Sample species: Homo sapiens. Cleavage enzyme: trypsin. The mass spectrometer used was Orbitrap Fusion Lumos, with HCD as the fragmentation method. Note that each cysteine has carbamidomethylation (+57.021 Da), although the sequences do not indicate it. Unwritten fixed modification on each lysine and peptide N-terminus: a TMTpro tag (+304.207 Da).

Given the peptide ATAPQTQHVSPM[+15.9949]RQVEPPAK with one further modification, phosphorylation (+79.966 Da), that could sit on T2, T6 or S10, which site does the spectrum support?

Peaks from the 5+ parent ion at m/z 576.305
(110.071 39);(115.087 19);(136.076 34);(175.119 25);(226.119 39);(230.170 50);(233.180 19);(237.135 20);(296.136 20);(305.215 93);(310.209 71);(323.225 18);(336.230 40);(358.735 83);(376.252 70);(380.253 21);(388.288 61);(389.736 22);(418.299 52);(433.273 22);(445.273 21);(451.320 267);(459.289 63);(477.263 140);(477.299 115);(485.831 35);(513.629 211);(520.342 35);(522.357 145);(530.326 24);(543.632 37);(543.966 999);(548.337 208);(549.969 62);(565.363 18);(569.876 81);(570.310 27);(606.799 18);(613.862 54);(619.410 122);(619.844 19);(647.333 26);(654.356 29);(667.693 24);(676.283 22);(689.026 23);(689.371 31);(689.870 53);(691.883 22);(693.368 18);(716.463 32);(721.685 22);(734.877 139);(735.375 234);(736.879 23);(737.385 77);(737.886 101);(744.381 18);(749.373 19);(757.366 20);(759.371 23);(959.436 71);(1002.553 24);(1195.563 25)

The site that agrees with b8 2+ at 570.310, b9 2+ at 619.844 and b7 at 1002.553 is S10 and not T6. Judged by b2 at 477.299, b3 at 548.337 and b8 2+ at 570.310, the fit is to S10 and not to T2. The peptide is ATAPQTQHVS[+79.9663]PM[+15.9949]RQVEPPAK; the site is S10.

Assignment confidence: secure, 99%
Peaks accounted for: Imm-H (110.07); tag ion (305.22); y3 2+ (310.21); y4 2+ (358.74); b1 (376.25); y1 (451.32); b2-H2O (459.29); b2 (477.30); a3 (520.34); y2 (522.36); b3-H2O (530.33); b3 (548.34); b8 2+ (570.31); y3 (619.41); b9 2+ (619.84); b10-H3PO4 2+ (654.36); y4 (716.46); internal PM[+15.9949]RQVE (757.37); b7 (1002.55)